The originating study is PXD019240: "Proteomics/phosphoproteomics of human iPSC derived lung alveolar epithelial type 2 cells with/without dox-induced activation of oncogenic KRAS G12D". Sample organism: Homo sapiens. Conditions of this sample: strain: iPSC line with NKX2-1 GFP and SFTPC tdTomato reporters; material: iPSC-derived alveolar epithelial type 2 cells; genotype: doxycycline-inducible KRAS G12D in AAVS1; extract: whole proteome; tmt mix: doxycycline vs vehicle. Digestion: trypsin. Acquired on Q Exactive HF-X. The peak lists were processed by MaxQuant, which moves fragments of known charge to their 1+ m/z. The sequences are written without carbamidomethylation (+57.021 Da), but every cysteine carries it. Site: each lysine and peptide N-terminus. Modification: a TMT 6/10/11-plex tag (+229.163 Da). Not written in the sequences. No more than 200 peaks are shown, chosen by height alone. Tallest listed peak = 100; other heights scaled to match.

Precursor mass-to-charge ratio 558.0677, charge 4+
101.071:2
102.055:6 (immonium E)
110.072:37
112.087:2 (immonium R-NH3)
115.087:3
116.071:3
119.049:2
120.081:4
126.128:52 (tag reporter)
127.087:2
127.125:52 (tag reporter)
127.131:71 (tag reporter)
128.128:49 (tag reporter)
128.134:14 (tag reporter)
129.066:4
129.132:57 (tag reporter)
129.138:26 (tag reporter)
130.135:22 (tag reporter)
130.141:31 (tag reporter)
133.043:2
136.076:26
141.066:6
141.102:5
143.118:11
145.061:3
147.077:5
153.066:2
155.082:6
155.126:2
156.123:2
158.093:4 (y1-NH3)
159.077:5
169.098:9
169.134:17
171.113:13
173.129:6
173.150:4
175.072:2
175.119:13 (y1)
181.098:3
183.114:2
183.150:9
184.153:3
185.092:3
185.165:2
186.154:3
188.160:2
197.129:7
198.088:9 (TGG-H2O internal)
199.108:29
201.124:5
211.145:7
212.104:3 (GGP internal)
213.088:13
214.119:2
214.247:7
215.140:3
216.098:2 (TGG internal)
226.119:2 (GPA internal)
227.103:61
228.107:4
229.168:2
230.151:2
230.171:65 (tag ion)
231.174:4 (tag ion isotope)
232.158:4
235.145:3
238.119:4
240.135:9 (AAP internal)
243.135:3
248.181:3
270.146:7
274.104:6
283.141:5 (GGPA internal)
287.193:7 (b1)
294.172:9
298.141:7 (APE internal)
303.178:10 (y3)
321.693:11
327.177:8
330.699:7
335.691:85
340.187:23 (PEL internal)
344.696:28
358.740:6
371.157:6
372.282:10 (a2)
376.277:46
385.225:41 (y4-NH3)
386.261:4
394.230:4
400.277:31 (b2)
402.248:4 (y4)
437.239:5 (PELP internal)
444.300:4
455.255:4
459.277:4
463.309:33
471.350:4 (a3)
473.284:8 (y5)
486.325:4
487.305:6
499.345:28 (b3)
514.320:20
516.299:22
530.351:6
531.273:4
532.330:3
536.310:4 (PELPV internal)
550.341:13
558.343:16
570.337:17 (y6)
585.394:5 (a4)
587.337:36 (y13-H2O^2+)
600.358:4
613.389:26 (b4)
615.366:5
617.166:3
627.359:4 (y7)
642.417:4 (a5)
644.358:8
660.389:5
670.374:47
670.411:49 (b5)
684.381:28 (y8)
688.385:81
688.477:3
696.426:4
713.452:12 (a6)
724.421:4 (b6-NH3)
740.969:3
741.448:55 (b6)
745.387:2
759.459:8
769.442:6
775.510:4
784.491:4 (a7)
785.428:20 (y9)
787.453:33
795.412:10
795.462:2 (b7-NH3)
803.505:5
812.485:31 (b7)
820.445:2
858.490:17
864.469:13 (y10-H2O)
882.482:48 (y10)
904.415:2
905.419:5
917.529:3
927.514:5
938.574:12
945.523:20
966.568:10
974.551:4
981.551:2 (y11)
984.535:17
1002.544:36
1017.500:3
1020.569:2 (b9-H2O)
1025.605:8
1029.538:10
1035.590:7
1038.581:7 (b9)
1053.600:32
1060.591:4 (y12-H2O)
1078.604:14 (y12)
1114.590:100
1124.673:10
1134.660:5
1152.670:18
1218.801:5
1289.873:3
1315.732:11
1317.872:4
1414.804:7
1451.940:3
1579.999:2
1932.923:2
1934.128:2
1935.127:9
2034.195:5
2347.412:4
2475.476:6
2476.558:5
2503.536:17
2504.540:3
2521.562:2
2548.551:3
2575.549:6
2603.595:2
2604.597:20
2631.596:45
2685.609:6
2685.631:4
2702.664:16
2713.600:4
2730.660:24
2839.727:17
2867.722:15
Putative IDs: {"GIVNGAAPELPVPTGGPAVGAR": "secure"}
Mods: only the fixed ones; Molecular formula: C96[13C]4H166N27[15N]O29; Theoretical neutral mass: 2228.2480 Da; Intensity explained: 41%; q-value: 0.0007; Protein: V-type proton ATPase subunit B, brain isoform (ATP6V1B2, P21281); Residues: 8-29; Neutral mass: 2228.242 Da; Order not shown by the fragments: P8-E9, G20-A21